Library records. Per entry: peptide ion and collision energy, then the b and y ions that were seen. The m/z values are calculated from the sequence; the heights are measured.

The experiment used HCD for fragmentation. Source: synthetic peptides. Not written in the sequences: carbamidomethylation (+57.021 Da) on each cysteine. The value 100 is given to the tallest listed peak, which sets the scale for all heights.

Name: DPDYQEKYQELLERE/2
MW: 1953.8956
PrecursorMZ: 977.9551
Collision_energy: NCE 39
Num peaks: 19
148.060 2 y1
213.087 79 b2
304.162 27 y2
328.114 100 b3
433.204 11 y3
491.177 12 b4
546.288 15 y4
604.320 2 y9²⁺
619.236 5 b5
659.372 25 y5
748.278 2 b6
788.415 15 y6
814.402 1 y12²⁺
916.473 23 y7
920.442 2 y14²⁺
1079.537 39 y8
1207.632 22 y9
1336.674 11 y10
1464.733 1 y11

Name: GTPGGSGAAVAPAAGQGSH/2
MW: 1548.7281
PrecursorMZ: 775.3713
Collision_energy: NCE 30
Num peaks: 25
156.077 14 y1
159.076 4 b2
243.109 5 y2
300.130 11 y3
313.151 2 b4
428.189 8 y4
457.204 2 b6
485.210 20 y5
556.247 13 y6
585.263 4 b8
627.284 7 y7
656.300 5 b9
696.337 100 y17²⁺
724.337 94 y8
755.368 4 b10
795.374 73 y9
826.405 2 b11
894.443 27 y10
965.480 25 y11
1036.517 7 y12
1093.538 16 y13
1180.571 6 y14
1237.592 6 y15
1294.613 7 y16
1391.666 3 y17

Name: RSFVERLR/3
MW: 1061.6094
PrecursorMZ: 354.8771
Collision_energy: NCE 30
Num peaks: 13
175.119 50 y1
222.656 38 y3²⁺
244.140 17 b2
287.177 5 y4²⁺
288.203 29 y2
388.214 51 b6²⁺
391.209 100 b3
410.245 25 y6²⁺
444.756 14 b7²⁺
453.761 96 y7²⁺
490.277 23 b4
573.347 5 y4
619.320 19 b5

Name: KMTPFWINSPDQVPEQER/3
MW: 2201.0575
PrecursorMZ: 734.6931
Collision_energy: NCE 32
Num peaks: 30
175.119 11 y1
260.143 2 b2
304.162 2 y2
329.661 18 y5²⁺
361.190 8 b3
396.199 1 b6²⁺
432.220 8 y3
549.265 3 y9²⁺
553.279 1 b9²⁺
561.263 6 y4
592.781 2 y10²⁺
605.312 5 b5
658.315 100 y5
659.318 17 b11²⁺
706.344 1 y12²⁺
757.384 12 y6
791.391 10 b6
885.442 8 y7
904.475 8 b7
921.444 2 y15²⁺
1000.469 6 y8
1018.518 4 b8
1037.489 1 y17²⁺
1097.522 11 y9
1105.550 5 b9
1184.554 4 y10
1298.597 4 y11
1317.630 4 b11
1411.681 1 y12
1445.688 2 b12

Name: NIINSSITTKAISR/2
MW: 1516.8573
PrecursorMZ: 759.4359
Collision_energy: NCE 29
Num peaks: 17
175.119 12 y1
228.134 100 b2
262.151 12 y2
341.218 41 b3
446.272 12 y4
532.309 12 y10²⁺
574.367 6 y5
589.330 35 y11²⁺
645.872 88 y12²⁺
675.415 12 y6
702.414 12 y13²⁺
776.462 41 y7
889.547 18 y8
976.579 29 y9
1063.611 41 y10
1177.654 94 y11
1290.738 53 y12

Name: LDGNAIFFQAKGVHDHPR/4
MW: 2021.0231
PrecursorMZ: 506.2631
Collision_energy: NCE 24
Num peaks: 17
229.118 38 b2
409.231 14 y3
431.227 5 y11³⁺
471.220 14 b5
480.249 43 y12³⁺
508.773 14 y9²⁺
517.944 38 y13³⁺
541.623 38 y14³⁺
572.802 5 y10²⁺
579.638 10 y15³⁺
598.645 95 y16³⁺
603.319 14 b11²⁺
636.987 100 y17³⁺
646.336 38 y11²⁺
719.871 81 y12²⁺
776.413 24 y13²⁺
811.931 14 y14²⁺

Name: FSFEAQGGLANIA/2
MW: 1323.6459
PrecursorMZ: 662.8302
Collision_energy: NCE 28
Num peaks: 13
203.139 62 y2
235.108 37 b2
317.182 16 y3
382.176 8 b3
511.219 29 b4
582.256 24 b5
615.346 12 y7
710.314 39 b6
743.405 8 y8
824.357 34 b8
937.441 53 b9
1008.479 60 b10
1122.521 100 b11

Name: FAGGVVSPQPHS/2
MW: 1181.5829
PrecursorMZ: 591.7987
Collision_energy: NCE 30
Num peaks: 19
106.050 9 y1
219.113 51 b2
243.109 7 y2
276.134 13 b3
326.656 2 y6²⁺
333.156 36 b4
340.162 100 y3
432.224 30 b5
468.220 5 y4
531.293 7 b6
565.273 74 y5
618.325 3 b7
652.305 82 y6
751.373 88 y7
843.436 2 b9
850.442 11 y8
907.463 15 y9
964.485 62 y10
1035.522 12 y11

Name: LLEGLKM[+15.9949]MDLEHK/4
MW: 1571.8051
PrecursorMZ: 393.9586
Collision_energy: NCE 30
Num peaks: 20
142.589 9 y2²⁺
147.113 37 y1
207.111 3 y3²⁺
227.175 35 b2
263.653 32 y4²⁺
284.172 95 y2
321.166 7 y5²⁺
406.539 9 y10³⁺
413.214 42 y3
460.204 14 y7²⁺
487.248 3 y12³⁺
524.252 61 y8²⁺
526.298 46 y4
580.794 13 y9²⁺
609.305 100 y10²⁺
641.325 50 y5
673.826 50 y11²⁺
772.366 14 y6
919.401 42 y7
1047.496 11 y8

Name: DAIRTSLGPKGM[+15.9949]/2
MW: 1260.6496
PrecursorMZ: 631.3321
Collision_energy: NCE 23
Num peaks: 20
166.053 10 y1
223.075 25 y2
300.155 3 b3
351.170 5 y3
407.725 4 b8²⁺
448.222 18 y4
456.257 16 b4
481.758 5 y9²⁺
505.244 34 y5
520.298 27 b10²⁺
538.300 6 y10²⁺
548.809 65 b11²⁺
573.819 100 y11²⁺
618.328 8 y6
644.336 8 b6
757.420 48 b7
806.408 7 y8
814.442 49 b8
911.495 5 b9
1039.589 19 b10